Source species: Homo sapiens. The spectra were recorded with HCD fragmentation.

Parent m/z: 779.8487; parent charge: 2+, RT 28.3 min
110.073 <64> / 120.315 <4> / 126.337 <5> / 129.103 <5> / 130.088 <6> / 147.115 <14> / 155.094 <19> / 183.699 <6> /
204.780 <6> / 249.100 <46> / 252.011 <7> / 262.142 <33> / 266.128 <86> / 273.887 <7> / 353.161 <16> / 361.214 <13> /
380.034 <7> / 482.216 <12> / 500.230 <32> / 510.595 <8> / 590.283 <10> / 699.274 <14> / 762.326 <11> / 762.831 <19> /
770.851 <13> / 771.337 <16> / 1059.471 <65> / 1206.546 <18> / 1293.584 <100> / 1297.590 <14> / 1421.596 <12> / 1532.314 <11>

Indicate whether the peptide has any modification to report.
Nope.

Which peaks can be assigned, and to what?
H immonium: 110.07
y1-H2O: 129.10
y1-NH3: 130.09
y1: 147.12
b2-NH3: 249.10
y2: 262.14
b2: 266.13
b3: 353.16
y3: 361.21
b4-H2O: 482.22
b4: 500.23
y5: 590.28
parent-H2O 2+: 770.85
parent-NH3 2+: 771.34
y9: 1059.47
y10: 1206.55
y11: 1293.58

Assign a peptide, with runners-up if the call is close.
HQSFPNEENDVDK - 0.99

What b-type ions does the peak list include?
b2, b3 and b4.

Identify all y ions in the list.
y1, y2, y3, y5, y9, y10 and y11.